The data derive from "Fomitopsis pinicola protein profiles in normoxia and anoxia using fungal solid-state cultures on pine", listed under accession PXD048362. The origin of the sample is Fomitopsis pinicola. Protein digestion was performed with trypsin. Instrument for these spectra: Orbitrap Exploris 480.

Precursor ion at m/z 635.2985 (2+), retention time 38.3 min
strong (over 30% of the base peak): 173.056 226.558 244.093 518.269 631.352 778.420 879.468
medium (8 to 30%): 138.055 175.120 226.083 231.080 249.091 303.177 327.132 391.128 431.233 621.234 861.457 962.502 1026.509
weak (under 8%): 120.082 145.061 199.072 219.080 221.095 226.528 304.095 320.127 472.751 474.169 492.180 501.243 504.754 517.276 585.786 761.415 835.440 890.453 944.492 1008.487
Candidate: DGAM(+15.99)TFISQGAR (confidence 0.99)
PTMs: oxidation on M4
Chemical formula: C52H84N16O19S
Theoretical neutral mass: 1268.5819 Da
Mass error: +0.4 ppm
Bonds covered: 9 of 11
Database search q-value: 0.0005
Residues whose order the peaks leave open: D1-G2, G10-A11
Explained peaks:
120.082	imm F
145.061	a2
173.056	b2
175.120	y1
219.080	int. AM(+15.99)
221.095	int. M(+15.99)T-CO
226.083	b3-H2O
231.080	int. M(+15.99)T-H2O
244.093	b3
249.091	int. M(+15.99)T
303.177	y3
320.127	int. AM(+15.99)T
327.132	b4-CH4SO
391.128	b4
431.233	y4
474.169	b5-H2O
492.180	b5
501.243	y5-NH3
504.754	y9-H2O++
518.269	y5
621.234	b6-H2O
631.352	y6
778.420	y7
861.457	y8-H2O
879.468	y8
962.502	y9-CH4SO
1008.487	y9-H2O
1026.509	y9